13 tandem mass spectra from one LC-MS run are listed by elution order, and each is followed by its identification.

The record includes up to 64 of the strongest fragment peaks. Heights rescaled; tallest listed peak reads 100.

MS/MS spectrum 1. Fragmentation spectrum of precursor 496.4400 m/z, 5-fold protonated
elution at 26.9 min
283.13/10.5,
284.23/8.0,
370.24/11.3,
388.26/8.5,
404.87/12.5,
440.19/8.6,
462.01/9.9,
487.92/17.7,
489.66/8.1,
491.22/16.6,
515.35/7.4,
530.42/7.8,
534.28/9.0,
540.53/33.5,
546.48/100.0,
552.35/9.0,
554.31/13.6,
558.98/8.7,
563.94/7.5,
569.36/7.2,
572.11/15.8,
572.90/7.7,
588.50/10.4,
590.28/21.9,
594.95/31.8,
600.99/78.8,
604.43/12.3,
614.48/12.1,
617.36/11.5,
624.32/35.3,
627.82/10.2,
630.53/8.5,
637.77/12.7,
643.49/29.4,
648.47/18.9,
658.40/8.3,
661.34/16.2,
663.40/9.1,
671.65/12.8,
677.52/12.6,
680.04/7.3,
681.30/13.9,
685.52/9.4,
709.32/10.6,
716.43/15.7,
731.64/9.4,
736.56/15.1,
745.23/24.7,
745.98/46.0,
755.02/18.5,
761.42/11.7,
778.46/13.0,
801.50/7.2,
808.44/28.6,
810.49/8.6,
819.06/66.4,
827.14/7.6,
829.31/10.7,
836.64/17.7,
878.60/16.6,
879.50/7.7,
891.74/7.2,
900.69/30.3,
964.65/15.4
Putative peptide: SAAGTYGAYFSRPGNGIC[Carbamidomethyl]HQVHK (99%)
Peak assignments: 370.24 b5-H2O+ | 388.26 b5+ | 404.87 y6++ | 546.48 y14+++ | 590.28 b7-H2O+ | 600.99 y15+++ | 648.47 y5+ | 661.34 b8-H2O+ | 808.44 y6+ | 819.06 y14++ | 827.14 b17-H2O++ | 900.69 y15++ | 964.65 y17++

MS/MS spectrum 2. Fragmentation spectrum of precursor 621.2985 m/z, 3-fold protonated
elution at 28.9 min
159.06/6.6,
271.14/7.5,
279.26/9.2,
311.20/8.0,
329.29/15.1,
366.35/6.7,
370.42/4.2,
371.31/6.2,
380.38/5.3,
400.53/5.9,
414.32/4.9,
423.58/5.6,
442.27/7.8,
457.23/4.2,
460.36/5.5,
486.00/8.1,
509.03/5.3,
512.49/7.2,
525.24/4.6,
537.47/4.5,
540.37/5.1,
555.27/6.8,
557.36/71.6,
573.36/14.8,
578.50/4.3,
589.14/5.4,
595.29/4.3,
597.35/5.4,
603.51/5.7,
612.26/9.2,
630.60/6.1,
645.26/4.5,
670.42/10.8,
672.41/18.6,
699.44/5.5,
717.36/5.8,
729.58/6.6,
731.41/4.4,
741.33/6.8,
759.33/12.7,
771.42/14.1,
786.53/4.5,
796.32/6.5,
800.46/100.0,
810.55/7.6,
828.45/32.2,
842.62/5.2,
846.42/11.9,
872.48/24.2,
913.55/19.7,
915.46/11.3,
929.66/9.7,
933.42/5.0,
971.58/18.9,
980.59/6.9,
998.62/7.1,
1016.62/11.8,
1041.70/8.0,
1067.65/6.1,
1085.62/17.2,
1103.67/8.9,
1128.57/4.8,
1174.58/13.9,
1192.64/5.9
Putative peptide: HGYQSWSSTGTLPVGER (99%)
Peak assignments: 159.06 immonium W | 279.26 y5++ | 380.38 b6++ | 442.27 y4-H2O+ | 460.36 y4+ | 540.37 y5-NH3+ | 555.27 b5-H2O+ | 557.36 y5+ | 573.36 b5+ | 670.42 y6+ | 741.33 b6-H2O+ | 759.33 b6+ | 771.42 y7+ | 828.45 y8+ | 846.42 b7+ | 915.46 b8-H2O+ | 929.66 y9+ | 933.42 b8+ | 998.62 y10-H2O+ | 1016.62 y10+ | 1085.62 y11-H2O+ | 1103.67 y11+ | 1174.58 b11-H2O+ | 1192.64 b11+

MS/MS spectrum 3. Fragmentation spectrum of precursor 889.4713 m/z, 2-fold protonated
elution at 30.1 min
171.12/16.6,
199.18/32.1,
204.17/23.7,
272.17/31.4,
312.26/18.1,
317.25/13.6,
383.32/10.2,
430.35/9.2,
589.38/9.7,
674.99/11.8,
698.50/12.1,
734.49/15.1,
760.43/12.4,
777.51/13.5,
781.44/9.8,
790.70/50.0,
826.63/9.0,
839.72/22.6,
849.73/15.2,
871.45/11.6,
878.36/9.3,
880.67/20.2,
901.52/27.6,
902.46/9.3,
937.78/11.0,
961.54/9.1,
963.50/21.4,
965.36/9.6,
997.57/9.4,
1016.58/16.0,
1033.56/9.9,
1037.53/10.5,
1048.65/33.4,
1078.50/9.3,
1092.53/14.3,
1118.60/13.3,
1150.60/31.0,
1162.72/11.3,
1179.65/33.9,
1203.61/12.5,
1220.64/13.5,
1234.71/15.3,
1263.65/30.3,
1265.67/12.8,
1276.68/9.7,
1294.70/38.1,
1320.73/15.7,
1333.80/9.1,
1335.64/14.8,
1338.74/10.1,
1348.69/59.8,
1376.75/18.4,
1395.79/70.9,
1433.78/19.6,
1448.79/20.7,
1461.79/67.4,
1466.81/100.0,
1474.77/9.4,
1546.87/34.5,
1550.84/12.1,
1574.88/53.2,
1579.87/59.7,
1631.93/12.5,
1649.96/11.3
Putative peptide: VVIATDYDREGELIGK (99%)
Peak assignments: 171.12 a2+ | 199.18 b2+ | 204.17 y2+ | 312.26 b3+ | 317.25 y3+ | 383.32 b4+ | 430.35 y4+ | 674.99 b12++ | 698.50 y12++ | 734.49 a7+ | 790.70 y14++ | 880.67 precursor-H2O++ | 901.52 y8+ | 902.46 y8+ M+1 | 1016.58 y9+ | 1033.56 b9+ | 1162.72 b10+ | 1179.65 y10+ | 1276.68 y11-H2O+ | 1294.70 y11+ | 1320.73 a12+ | 1348.69 b12+ | 1395.79 y12+ | 1433.78 a13+ | 1448.79 y13-H2O+ | 1461.79 b13+ | 1466.81 y13+ | 1574.88 b14+ | 1579.87 y14+ | 1631.93 b15+

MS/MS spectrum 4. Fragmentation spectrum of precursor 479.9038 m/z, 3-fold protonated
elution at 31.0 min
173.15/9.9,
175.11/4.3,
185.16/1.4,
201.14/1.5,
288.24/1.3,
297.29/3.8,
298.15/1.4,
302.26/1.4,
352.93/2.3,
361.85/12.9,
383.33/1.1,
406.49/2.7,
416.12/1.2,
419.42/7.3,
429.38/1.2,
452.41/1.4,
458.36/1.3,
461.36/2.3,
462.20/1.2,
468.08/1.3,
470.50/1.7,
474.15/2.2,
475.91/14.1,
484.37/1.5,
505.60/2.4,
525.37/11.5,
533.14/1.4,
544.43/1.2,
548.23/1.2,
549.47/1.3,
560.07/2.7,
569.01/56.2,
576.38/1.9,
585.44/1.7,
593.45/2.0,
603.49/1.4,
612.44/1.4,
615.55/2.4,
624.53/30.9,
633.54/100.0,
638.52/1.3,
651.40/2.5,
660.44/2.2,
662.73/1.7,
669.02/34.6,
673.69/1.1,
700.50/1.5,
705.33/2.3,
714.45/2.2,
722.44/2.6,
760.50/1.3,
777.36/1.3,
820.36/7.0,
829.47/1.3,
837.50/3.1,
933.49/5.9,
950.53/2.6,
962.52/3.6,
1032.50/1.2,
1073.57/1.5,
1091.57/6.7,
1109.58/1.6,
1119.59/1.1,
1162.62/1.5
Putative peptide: TADSIIDEFRDR (99%)
Peak assignments: 173.15 b2+ | 175.11 y1+ | 297.29 y4++ | 361.85 y5++ | 419.42 y6++ | 474.15 precursor-H2O+++ | 475.91 y7++ | 624.53 y10-H2O++ | 633.54 y10++ | 669.02 y11++ | 705.33 y5-NH3+ | 722.44 y5+ | 820.36 y6-NH3+ | 837.50 y6+ | 933.49 y7-NH3+ | 950.53 y7+

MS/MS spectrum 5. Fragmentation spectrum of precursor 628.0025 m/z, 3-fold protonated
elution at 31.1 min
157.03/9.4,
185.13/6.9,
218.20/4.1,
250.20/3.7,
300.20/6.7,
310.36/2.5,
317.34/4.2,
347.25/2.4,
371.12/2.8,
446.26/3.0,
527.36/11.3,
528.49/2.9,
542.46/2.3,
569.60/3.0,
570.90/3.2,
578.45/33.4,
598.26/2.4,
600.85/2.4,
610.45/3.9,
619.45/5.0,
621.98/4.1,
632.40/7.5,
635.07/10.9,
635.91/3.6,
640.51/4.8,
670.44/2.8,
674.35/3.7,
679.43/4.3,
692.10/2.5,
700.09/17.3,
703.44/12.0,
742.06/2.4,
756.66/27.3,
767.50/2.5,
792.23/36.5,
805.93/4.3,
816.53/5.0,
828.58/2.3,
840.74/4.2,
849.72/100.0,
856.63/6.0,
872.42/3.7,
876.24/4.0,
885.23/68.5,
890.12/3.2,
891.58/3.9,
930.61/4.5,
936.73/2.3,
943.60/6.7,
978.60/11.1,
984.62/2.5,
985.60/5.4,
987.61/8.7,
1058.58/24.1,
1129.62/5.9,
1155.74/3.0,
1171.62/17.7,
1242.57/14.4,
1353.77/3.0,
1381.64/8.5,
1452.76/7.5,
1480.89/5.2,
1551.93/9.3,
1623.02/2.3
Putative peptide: IADALEERGGDDIPIVAK (99%)
Peak assignments: 157.03 a2+ | 185.13 b2+ | 218.20 y2+ | 317.34 y3+ | 371.12 b4+ | 527.36 y5+ | 528.49 y5+ M+1 | 570.90 y11++ | 635.07 y12++ | 640.51 y6+ | 700.09 y13++ | 756.66 y14++ | 792.23 y15++ | 849.72 y16++ | 885.23 y17++ | 984.62 y10+ | 1242.57 b12+ | 1381.64 y13-NH3+ | 1452.76 b14+

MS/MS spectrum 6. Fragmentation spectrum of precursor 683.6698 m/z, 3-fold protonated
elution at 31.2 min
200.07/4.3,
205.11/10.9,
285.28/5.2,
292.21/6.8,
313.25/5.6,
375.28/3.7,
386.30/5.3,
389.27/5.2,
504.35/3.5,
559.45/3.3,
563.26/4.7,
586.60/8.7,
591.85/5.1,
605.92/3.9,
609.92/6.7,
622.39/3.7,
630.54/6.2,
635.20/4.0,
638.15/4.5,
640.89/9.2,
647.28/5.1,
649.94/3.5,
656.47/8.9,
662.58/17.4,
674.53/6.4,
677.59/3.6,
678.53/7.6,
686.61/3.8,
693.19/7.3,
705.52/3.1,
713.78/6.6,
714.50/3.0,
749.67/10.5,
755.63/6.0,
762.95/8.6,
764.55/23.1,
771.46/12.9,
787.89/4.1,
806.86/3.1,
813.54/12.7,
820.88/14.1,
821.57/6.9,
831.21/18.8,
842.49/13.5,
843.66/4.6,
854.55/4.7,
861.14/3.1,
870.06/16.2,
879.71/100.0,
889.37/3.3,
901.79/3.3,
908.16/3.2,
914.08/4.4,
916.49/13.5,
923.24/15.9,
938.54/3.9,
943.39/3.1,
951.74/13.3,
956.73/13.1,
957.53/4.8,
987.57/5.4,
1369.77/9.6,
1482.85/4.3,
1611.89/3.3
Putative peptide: M[Oxidation]GSPYLDRGVDAPGIDLEK (99%)
Peak assignments: 205.11 b2+ | 292.21 b3+ | 386.30 y7++ | 504.35 y4+ | 647.28 b6-H2O+ | 656.47 y6-H2O+ | 674.53 y6+ | 693.19 y13++ | 749.67 y14++ | 764.55 b15-H2O++ | 771.46 y7+ | 831.21 y15++ or b16++ | 842.49 y8+ | 843.66 y8+ M+1 | 879.71 y16++ | 914.08 y17-H2O++ | 923.24 y17++ | 951.74 y18++

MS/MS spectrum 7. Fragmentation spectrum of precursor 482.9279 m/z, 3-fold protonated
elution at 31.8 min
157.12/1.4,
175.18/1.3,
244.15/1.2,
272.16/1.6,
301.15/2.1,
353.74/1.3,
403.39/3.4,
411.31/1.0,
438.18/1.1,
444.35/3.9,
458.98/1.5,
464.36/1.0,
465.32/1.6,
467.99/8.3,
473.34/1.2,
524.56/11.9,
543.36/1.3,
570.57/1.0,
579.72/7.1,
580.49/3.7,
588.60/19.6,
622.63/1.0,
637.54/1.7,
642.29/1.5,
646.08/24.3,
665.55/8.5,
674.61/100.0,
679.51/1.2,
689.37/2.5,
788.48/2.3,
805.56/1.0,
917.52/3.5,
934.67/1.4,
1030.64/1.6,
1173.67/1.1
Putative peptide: VGDQIEVFDRIR (99%)
Peak assignments: 272.16 b3+ | 403.39 y6++ | 444.35 y3+ | 467.99 y7++ | 524.56 y8++ | 588.60 y9++ | 642.29 b6+ | 646.08 y10++ | 665.55 y11-H2O++ | 674.61 y11++ | 689.37 y5-NH3+ | 788.48 y6-NH3+ | 917.52 y7-NH3+

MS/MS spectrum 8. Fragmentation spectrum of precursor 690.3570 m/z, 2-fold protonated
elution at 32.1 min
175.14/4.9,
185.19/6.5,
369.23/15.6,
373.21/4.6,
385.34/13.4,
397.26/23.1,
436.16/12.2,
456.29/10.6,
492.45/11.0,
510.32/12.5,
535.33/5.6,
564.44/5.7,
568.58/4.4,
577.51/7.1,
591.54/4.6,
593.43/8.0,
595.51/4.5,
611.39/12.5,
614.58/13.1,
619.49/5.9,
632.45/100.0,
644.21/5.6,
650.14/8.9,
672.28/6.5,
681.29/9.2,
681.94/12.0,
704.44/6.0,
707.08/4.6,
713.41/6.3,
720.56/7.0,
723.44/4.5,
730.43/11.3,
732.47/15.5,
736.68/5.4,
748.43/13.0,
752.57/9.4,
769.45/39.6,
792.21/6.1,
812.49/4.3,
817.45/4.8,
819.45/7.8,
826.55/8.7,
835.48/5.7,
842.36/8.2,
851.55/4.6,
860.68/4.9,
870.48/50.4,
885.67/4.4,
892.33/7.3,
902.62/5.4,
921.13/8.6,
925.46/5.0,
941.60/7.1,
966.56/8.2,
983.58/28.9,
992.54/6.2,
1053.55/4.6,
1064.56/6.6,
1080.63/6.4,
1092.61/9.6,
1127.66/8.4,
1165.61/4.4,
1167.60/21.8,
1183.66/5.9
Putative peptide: [Gln->pyro-Glu]-QDAVLTHPVFNR (99%)
Peak assignments: 175.14 y1+ | 369.23 a4+ | 385.34 y6++ | 397.26 b4+ | 436.16 y3+ or y7++ | 492.45 y8++ or b5-H2O+ | 510.32 b5+ | 535.33 y4+ | 577.51 y10++ | 593.43 b6-H2O+ | 611.39 b6+ | 632.45 y5+ | 681.29 precursor-H2O++ | 730.43 b7-H2O+ | 748.43 b7+ | 769.45 y6+ | 817.45 a8+ | 870.48 y7+ | 966.56 y8-NH3+ | 983.58 y8+ | 1064.56 y9-H2O+

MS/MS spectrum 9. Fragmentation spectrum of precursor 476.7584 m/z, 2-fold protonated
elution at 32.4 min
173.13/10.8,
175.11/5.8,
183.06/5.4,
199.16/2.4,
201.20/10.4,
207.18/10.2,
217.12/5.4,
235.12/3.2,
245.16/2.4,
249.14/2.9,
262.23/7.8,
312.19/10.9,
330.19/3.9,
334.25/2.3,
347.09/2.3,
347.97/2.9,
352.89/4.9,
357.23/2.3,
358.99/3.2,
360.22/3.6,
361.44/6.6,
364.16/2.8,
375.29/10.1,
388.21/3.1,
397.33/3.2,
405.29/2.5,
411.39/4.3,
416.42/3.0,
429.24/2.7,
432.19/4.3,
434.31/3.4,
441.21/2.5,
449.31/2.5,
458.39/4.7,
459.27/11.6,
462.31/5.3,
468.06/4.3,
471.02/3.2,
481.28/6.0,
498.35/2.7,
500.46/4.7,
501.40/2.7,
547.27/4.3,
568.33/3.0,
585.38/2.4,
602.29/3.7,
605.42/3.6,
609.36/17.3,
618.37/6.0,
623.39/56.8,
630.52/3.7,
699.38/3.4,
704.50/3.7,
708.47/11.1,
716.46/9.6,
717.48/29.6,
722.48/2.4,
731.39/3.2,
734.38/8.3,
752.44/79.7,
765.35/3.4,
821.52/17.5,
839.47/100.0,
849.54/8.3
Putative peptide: LSEFTLSR (99%)
Peak assignments: 173.13 a2+ | 175.11 y1+ | 183.06 b2-H2O+ | 201.20 b2+ | 245.16 y2-NH3+ | 262.23 y2+ | 312.19 b3-H2O+ | 330.19 b3+ | 357.23 y3-H2O+ | 375.29 y3+ | 449.31 a4+ | 458.39 y4-H2O+ | 459.27 b4-H2O+ or y4-NH3+ | 605.42 y5-H2O+ | 623.39 y5+ | 734.38 y6-H2O+ | 752.44 y6+ | 821.52 y7-H2O+ | 839.47 y7+

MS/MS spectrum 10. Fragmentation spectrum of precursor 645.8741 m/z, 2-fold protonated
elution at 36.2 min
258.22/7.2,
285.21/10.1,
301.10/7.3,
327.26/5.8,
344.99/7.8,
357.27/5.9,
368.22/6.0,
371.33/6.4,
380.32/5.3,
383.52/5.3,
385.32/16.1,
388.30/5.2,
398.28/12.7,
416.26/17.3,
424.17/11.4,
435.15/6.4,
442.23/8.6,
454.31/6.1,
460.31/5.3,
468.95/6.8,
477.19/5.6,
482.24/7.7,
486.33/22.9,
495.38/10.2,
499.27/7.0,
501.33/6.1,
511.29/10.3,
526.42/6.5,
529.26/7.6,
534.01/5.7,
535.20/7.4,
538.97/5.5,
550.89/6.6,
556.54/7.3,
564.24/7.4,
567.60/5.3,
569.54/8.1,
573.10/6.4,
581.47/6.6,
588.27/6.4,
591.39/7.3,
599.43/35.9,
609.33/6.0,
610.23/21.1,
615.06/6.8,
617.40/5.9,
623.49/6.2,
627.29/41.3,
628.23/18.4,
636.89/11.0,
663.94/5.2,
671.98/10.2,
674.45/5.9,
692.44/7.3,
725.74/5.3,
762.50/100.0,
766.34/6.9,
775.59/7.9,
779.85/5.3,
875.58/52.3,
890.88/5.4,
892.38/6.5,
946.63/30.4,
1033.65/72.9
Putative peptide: SGISALYITPLR (99%)
Peak assignments: 258.22 b3+ | 327.26 b4-H2O+ | 385.32 y3+ | 388.30 a5+ | 398.28 b5-H2O+ | 416.26 b5+ | 486.33 y4+ | 501.33 a6+ | 511.29 b6-H2O+ | 529.26 b6+ | 581.47 y5-H2O+ | 599.43 y5+ | 636.89 precursor-H2O++ | 674.45 b7-H2O+ | 692.44 b7+ | 762.50 y6+ | 875.58 y7+ | 946.63 y8+ | 1033.65 y9+

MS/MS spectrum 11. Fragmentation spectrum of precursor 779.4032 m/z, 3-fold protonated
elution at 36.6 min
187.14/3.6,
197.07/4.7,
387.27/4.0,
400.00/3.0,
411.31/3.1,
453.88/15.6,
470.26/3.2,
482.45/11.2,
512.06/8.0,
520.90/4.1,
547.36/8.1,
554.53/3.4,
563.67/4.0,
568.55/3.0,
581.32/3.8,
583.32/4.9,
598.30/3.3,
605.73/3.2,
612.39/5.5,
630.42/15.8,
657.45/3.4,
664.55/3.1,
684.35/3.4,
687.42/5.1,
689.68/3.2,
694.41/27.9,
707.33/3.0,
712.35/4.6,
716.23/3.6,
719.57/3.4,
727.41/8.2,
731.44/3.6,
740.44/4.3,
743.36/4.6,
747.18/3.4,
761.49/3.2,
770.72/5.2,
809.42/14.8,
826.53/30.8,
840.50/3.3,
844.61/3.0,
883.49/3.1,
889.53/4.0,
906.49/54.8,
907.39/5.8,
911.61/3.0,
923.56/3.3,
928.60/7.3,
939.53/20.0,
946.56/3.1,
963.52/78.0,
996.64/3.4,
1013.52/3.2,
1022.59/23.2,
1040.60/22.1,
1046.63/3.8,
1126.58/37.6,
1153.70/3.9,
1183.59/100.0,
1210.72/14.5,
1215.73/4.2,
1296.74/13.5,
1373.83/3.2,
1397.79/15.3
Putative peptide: VKETGDPVITIGYGPDFC[Carbamidomethyl]VLR (99%)
Peak assignments: 387.27 y3+ | 453.88 y7++ | 470.26 b9++ | 482.45 y8++ | 520.90 b10++ | 547.36 y4+ | 583.32 y10-H2O++ | 612.39 b6-H2O+ | 630.42 b6+ | 687.42 b13++ | 694.41 y5+ | 727.41 b7+ | 809.42 y6+ | 826.53 b8+ | 889.53 y7-NH3+ | 906.49 y7+ | 907.39 y7+ M+1 | 939.53 b9+ | 946.56 y8-NH3+ | 963.52 y8+ | 1022.59 b10-H2O+ | 1040.60 b10+ | 1126.58 y9+ | 1153.70 b11+ | 1183.59 y10+ | 1210.72 b12+ | 1296.74 y11+ | 1373.83 b13+ | 1397.79 y12+

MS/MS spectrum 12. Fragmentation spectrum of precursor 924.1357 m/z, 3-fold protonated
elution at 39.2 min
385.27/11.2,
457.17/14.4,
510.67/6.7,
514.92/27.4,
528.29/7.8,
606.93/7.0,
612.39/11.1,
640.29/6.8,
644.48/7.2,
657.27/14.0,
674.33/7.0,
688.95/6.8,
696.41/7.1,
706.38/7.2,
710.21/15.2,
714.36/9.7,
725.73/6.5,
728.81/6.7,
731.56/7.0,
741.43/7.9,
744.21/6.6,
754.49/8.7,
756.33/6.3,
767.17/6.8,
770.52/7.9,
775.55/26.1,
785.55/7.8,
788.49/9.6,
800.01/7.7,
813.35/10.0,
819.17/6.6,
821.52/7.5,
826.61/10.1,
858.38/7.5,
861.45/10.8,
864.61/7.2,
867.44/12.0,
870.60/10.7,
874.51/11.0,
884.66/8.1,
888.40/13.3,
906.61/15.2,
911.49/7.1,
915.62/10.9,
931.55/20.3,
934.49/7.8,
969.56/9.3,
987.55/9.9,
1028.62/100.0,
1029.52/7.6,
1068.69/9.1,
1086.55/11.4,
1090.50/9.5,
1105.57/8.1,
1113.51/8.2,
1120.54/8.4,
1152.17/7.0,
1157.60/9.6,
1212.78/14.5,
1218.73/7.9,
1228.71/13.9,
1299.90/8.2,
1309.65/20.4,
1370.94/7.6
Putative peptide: GVTGPIDFTVVPDEDAEPGVYQVPIR (90%)
Peak assignments: 385.27 y3+ | 514.92 y9++ | 612.39 y5+ | 640.29 b7+ | 714.36 b14++ | 775.55 y6+ | 785.55 y14-H2O++ | 874.51 y7+ | 888.40 b9+ | 911.49 b18-H2O++ | 931.55 y8+ | 969.56 b10-H2O+ | 987.55 b10+ | 1028.62 y9+ | 1029.52 y9+ M+1 | 1086.55 b11+ | 1157.60 y10+ | 1228.71 y11+

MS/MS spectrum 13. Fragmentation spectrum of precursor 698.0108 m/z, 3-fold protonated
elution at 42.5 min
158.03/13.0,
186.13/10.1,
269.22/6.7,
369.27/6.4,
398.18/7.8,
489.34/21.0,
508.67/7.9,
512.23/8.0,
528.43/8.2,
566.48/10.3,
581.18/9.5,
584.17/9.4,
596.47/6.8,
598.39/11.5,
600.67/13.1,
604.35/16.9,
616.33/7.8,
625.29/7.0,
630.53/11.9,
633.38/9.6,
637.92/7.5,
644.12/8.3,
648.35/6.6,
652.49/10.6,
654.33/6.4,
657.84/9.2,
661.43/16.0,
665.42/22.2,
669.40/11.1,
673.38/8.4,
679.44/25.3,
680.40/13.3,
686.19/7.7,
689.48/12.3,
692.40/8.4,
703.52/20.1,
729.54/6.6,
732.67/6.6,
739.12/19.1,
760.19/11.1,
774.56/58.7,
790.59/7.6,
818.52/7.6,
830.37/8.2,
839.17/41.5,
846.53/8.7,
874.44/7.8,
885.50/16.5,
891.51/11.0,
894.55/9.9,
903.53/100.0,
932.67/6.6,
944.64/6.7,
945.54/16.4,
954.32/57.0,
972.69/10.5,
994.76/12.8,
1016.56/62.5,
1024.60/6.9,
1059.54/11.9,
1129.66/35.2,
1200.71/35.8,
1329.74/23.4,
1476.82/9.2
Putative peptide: NATEEAFEALIEAVDGEKR (99%)
Peak assignments: 186.13 b2+ | 269.22 b3-H2O+ | 398.18 b4-H2O+ | 489.34 y4+ | 508.67 y9++ | 598.39 b6-H2O+ | 604.35 y5+ | 616.33 b6+ | 665.42 y12++ | 692.40 precursor-H2O+++ | 703.52 y6+ | 739.12 y13++ | 774.56 y14++ or y7+ | 839.17 y15++ | 874.44 b8-H2O+ | 885.50 y8-H2O+ | 894.55 y16-H2O++ | 903.53 y8+ | 954.32 y17++ | 1016.56 y9+ | 1059.54 b10-NH3+ | 1129.66 y10+ | 1200.71 y11+ | 1329.74 y12+ | 1476.82 y13+

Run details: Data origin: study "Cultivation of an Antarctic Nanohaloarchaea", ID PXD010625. Conditions of this sample: run type: fraction series; organism: Candidatus Nanohaloarchaeum antarcticus with Halorubrum lacusprofundi (enrichment co-culture); material: cells (whole cell protein extract); extract: SDS-PAGE gel slice, in-gel trypsin digest; fraction: gel slice 95-175 kDa. Digested with trypsin. Instrument: Orbitrap Fusion Lumos. MS2 resolution: low (0.5 m/z tolerance).